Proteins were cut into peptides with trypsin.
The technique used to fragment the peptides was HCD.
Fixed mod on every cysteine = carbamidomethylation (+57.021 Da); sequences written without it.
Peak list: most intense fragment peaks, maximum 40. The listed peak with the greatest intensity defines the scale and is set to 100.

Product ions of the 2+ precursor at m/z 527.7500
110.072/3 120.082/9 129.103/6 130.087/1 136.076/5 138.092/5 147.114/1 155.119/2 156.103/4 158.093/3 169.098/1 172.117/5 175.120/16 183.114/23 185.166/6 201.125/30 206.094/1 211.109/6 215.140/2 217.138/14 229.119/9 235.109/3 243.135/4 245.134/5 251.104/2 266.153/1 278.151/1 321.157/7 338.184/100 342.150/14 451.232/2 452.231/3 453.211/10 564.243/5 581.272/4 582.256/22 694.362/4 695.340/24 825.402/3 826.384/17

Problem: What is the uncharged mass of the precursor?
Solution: It is 1053.485 Da, since (m/z − 1.00728) × 2 gives that value.

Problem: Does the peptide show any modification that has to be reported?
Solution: Yes - deamidation on N6.

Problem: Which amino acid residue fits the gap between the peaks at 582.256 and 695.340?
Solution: The gap is 113.084, which matches leucine or isoleucine (L/I), residue mass 113.084.

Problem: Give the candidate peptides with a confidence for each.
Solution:
- EVMLEN[Deamidated]YR (0.99)

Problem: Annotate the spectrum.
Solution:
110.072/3[unknown] 120.082/9[unknown] 129.103/6[unknown] 130.087/1[unknown] 136.076/5[Y immonium] 138.092/5[unknown] 147.114/1[unknown] 155.119/2[unknown] 156.103/4[unknown] 158.093/3[y1-17] 169.098/1[unknown] 172.117/5[unknown] 175.120/16[y1] 183.114/23[unknown] 185.166/6[unknown] 201.125/30[a2] 206.094/1[unknown] 211.109/6[b2-18] 215.140/2[internal-LE-28] 217.138/14[internal-ML-28] 229.119/9[b2] 235.109/3[unknown] 243.135/4[internal-LE] 245.134/5[internal-ML] 251.104/2[unknown] 266.153/1[unknown] 278.151/1[unknown] 321.157/7[y2-17] 338.184/100[y2] 342.150/14[b3-18] 451.232/2[unknown] 452.231/3[unknown] 453.211/10[y3] 564.243/5[y4-18] 581.272/4[unknown] 582.256/22[y4] 694.362/4[unknown] 695.340/24[y5] 825.402/3[unknown] 826.384/17[y6]